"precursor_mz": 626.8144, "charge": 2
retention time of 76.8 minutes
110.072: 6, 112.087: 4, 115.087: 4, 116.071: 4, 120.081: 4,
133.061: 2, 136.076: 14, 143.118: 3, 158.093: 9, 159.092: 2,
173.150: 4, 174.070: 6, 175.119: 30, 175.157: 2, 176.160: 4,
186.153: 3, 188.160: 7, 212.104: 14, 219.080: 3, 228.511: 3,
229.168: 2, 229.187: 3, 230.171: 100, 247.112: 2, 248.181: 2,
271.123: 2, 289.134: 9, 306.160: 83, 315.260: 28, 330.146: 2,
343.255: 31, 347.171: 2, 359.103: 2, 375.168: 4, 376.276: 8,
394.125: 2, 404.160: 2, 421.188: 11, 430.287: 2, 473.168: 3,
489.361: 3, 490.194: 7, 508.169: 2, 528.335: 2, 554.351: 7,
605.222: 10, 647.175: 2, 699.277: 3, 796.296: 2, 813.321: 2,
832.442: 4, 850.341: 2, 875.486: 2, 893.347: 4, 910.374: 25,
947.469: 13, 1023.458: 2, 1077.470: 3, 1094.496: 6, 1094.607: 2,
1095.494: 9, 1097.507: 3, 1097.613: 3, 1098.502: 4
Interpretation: [TMT6plex]-LPNYDDMR
Confidence: 0.99
Calculated monoisotopic mass: 1251.6121 Da
Precursor mass error: +1.7 ppm
Intensity explained: 76%
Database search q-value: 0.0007
Protein: Pyruvate kinase 1 (CDC19, P00549)
Position in protein: 362-369
Organism: Saccharomyces cerevisiae
Precursor neutral mass: 1251.614 Da
Cleavage: one end was not made by the enzyme
Residues whose order the peaks leave open: Y4-D5
Ion assignments: 230.171 -> tag ion | 306.160 -> y2 | 343.255 -> b1 | 175.119 -> y1 | 315.260 -> a1 | 910.374 -> y7 | 212.104 -> internal-PN | 136.076 -> imm(Y) | 947.469 -> b6 | 421.188 -> y3 | 605.222 -> internal-PNYDD | 158.093 -> y1-NH3 | 289.134 -> y2-NH3 | 490.194 -> internal-PNYD | 554.351 -> b3 | 832.442 -> b5 | 112.087 -> imm(R-NH3) | 893.347 -> y7-NH3 | 375.168 -> internal-PNY | 699.277 -> y5 | 796.296 -> y6-NH3 | 813.321 -> y6 | 394.125 -> internal-YDD | 404.160 -> y3-NH3 | 508.169 -> internal-NYDD

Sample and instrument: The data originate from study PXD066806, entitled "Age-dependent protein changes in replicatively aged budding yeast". The sample under study is from Saccharomyces cerevisiae. The study asks which nuclear proteins change in abundance in the earliest stages of replicative aging in budding yeast. Nuclei from young daughter cells (about 0-2 generations) and moderately aged mother cells (about 6-7 generations) from mini-chemostat aging devices were compared by TMT proteomics, with 5 biological replicates per group multiplexed together. Conditions of this sample: strain: BY4743 (diploid); material: isolated nuclei. Digestion of the proteins employed trypsin. The instrument in this experiment was Q Exactive.